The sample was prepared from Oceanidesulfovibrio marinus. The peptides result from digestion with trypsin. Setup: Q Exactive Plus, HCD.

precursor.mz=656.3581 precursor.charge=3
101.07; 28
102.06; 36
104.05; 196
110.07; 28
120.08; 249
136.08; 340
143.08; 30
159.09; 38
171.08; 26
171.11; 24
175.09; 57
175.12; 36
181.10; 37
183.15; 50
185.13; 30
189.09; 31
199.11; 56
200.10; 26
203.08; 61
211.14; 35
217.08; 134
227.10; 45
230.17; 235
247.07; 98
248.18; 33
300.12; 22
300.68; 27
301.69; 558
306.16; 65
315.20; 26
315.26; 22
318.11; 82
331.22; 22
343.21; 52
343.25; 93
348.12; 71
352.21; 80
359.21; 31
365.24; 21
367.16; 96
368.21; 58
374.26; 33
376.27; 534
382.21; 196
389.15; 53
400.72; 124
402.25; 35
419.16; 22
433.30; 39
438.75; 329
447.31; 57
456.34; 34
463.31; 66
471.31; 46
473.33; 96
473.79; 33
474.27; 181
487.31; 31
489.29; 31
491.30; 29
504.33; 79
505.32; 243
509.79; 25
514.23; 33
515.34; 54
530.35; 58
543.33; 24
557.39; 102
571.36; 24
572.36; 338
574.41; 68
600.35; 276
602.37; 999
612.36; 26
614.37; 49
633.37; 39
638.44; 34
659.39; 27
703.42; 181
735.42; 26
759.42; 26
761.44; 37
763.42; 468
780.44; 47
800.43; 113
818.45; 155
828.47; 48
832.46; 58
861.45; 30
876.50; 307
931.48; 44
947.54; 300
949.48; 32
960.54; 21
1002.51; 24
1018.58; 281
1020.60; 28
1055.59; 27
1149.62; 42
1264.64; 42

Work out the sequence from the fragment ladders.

The neutral mass is 1966.052 Da for the 3+ precursor at m/z 656.3581.

Start at 19.018 (water plus a proton) and follow the y series from the C-terminus:
y1 376.27: +357.25 = K(+229.16)
y2 505.32: +129.05 = E
y3 602.37: +97.05 = P
y4 703.42: +101.05 = T
y5 818.45: +115.03 = D
y6 949.48: +131.03 = M
Remainder from the last y ion to MH+: 1017.58 = an open gap

b ions: N-terminus first, starting mass one proton (1.007):
b1 343.25: +342.24 = L/I with the terminal +229.16
b2 471.31: +128.06 = Q
b3 600.35: +129.04 = E
b4 763.42: +163.07 = Y
b5 876.50: +113.08 = L/I
b6 947.54: +71.04 = A
b7 1018.58: +71.04 = A
b8 1149.62: +131.04 = M
b9 1264.64: +115.02 = D

Matched peptide: (+229.16)-IQEYLAAMDTPEK(+229.16). Calculated mass: 1966.049 Da. Caveat: nothing in these steps tells L from I.

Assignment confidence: 99%
Marked peaks:
101.07: imm(Q)
102.06: imm(E)
104.05: imm(M)
136.08: imm(Y)
143.08: AA internal
171.11: TP-CO internal
175.09: AM-CO internal
181.10: TP-H2O internal
185.13: LA internal
189.09: DT-CO internal
199.11: TP internal
203.08: AM internal
217.08: DT internal
227.10: PE internal
230.17: whole tag
247.07: MD internal
301.69: y3(2+)
315.26: a1
318.11: AMD internal
343.21: y4-H2O(2+)
343.25: b1
348.12: MDT internal
352.21: y4(2+)
376.27: y1
389.15: AAMD internal
400.72: y5-H2O(2+)
419.16: AMDT internal
471.31: b2
487.31: y2-H2O
505.32: y2
572.36: a3
600.35: b3
602.37: y3
703.42: y4
735.42: a4
763.42: b4
800.43: y5-H2O
818.45: y5
876.50: b5
931.48: y6-H2O
947.54: b6
949.48: y6
1002.51: y7-H2O
1018.58: b7
1149.62: b8
1264.64: b9